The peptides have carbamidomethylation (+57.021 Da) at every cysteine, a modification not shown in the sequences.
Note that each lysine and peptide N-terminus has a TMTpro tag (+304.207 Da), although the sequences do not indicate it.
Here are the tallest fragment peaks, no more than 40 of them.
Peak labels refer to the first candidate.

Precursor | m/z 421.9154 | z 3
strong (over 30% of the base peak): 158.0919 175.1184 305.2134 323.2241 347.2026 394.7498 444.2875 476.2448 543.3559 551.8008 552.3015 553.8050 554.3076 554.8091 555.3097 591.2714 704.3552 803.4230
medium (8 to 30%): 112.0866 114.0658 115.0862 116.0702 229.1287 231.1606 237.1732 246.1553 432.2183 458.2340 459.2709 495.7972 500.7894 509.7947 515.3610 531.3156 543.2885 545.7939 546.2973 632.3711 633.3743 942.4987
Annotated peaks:
imm R-NH3: 112.09
y1-NH3: 158.09
y1: 175.12
y2-NH3: 229.13
b1++: 231.16
y2: 246.16
whole tag: 305.21
y3: 347.20
b4++: 394.75
y4-H2O: 458.23
b5++: 459.27
y4: 476.24
b6-H2O++: 500.79
b6++: 509.79
b2-NH3: 543.36
y5: 591.27
parent++: 632.37
y6: 704.36
y7: 803.42
Top candidate: RVLDETAR (0.99)
Modifications: only the fixed ones | Formula: C47[13C]7H95N15[15N]2O17 | Precursor error: -1.9 ppm | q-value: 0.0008 | From protein: Lamin-B2 (LMNB2, Q03252) | Location: 105-112

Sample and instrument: In terms of species, the sample is from Homo sapiens. The digesting enzyme was trypsin. Precursors were fragmented using HCD; instrument: Orbitrap Exploris 480.